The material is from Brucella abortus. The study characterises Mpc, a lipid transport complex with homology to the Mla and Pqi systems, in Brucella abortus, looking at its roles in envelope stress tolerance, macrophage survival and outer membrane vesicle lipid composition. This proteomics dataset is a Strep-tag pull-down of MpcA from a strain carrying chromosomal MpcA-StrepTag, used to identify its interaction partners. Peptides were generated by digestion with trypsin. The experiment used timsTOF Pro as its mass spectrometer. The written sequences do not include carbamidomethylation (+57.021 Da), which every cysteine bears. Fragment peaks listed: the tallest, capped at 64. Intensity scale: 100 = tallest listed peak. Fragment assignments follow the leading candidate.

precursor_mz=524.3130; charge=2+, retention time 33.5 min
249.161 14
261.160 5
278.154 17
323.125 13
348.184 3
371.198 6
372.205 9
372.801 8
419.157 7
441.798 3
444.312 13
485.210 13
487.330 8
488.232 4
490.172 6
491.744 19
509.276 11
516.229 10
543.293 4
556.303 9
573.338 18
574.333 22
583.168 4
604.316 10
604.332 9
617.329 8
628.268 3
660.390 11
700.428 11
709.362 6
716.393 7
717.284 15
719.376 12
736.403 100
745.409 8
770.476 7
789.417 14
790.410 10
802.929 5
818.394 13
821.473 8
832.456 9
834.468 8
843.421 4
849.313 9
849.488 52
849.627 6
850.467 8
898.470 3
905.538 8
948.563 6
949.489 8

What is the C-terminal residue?
Arginine, symbol R.

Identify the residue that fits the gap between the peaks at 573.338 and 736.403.
Delta = 163.065; match: tyrosine (Y) (residue mass 163.063).

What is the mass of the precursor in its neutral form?
1046.611 Da. Working: subtract the proton mass 1.00728 from the m/z, then multiply by 2.

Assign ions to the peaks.
736.403 -> y6; 849.488 -> y7; 573.338 -> y5; 719.376 -> y6-NH3; 832.456 -> y7-NH3; 604.332 -> b5; 948.563 -> y8

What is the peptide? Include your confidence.
VVIYEGIVR (confidence 0.99)

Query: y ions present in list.
y5, y6, y7 and y8.

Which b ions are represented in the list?
b5.

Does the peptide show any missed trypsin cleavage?
No missed sites.

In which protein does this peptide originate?
exopolyphosphatase (BruAb1_0766, Q57E00), residues 28 to 36.